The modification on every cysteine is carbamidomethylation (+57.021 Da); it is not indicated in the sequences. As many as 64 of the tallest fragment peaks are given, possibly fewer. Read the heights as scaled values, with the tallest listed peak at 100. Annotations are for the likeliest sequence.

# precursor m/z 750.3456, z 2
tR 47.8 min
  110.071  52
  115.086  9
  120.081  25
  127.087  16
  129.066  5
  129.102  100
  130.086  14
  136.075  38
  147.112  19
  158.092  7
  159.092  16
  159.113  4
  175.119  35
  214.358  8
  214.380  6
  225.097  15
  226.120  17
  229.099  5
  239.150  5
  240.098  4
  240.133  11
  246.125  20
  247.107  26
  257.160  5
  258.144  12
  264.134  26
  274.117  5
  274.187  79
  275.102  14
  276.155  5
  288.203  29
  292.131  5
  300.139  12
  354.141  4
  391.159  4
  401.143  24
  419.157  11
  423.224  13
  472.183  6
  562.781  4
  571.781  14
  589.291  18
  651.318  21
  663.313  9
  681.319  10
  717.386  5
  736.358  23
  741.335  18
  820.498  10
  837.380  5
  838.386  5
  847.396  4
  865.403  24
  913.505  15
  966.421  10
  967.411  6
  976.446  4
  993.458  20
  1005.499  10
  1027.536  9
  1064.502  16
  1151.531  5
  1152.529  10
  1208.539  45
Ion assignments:
| m/z | ion |
|---|---|
| 175.119 | y1 |
| 274.187 | y2 |
| 589.291 | y5 |
| 736.358 | y6 |
| 865.403 | y7 |
| 993.458 | y8 |
| 1064.502 | y9 |
| 1151.531 | y10 |
| 1208.539 | y11 |
| 292.131 | b2 |
| 158.092 | y1-NH3 |
| 257.160 | y2-NH3 |
| 847.396 | y7-H2O |
| 976.446 | y8-NH3 |
| 274.117 | b2-H2O |
| 275.102 | b2-NH3 |
| 419.157 | b4-NH3 |
| 264.134 | a2 |
| 741.335 | precursor-H2O²⁺ |
| 120.081 | imm F |
| 136.075 | imm Y |
Top candidate: QYGSAQEFAEDVR (confident)
Calculated monoisotopic mass: 1498.6688 Da | Error: +5.2 ppm | Intensity explained: 42% | From protein: Uncharacterized protein (DPMN_150085, A0A9D4FER3) | Position in protein: 431-443 | Protein's organism: Dreissena polymorpha | Order not fixed by the main ion series: Q1-Y2, A9-D11
Further peaks fit a co-eluting peptide: HSEIDVPNLHVIK, 2+, precursor 750.91. Ions: y1 147.112, b2 225.097, b3 354.141, b6 681.319, y7 820.498, b9 1005.499

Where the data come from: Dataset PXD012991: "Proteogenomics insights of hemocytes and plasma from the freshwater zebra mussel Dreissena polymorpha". The sample was prepared from Dreissena polymorpha. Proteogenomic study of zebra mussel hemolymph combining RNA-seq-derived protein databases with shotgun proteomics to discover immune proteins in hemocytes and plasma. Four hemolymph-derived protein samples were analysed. The digest was prepared with trypsin. Spectra were acquired on Q Exactive.